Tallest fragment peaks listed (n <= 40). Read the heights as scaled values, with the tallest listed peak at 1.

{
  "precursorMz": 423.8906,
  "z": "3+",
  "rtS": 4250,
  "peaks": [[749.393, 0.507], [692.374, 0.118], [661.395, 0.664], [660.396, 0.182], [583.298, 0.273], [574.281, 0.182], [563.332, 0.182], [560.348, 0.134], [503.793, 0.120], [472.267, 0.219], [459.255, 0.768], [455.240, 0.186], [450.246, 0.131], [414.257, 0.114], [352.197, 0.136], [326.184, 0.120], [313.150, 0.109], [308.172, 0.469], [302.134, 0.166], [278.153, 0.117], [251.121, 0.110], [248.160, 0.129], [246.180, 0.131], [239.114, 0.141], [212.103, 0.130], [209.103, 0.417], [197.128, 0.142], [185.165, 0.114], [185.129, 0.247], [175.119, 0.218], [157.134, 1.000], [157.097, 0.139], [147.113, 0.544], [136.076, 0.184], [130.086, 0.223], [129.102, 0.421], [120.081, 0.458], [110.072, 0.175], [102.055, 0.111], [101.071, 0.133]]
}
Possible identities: {"AHVFQIDPNTK": "99%"}
PTMs: none; Monoisotopic mass: 1268.6513 Da; Mass error: -1.1 ppm; Share of listed intensity explained: 45%
Assignments:
- 101.071: Q immonium
- 110.072: H immonium
- 120.081: F immonium
- 129.102: y1-H2O+
- 130.086: y1-NH3+
- 147.113: y1+
- 209.103: b2+
- 248.160: y2+
- 308.172: b3+
- 313.150: PNT internal
- 455.240: b4+
- 459.255: y4+
- 574.281: y5+
- 583.298: b5+

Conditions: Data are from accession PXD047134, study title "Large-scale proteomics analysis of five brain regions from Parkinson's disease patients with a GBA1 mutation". The sample comes from Homo sapiens. Sample details: material: brain tissue; clinical group: control. Proteins were subjected to digestion with trypsin. Spectra from Q Exactive HF, fragmentation method HCD.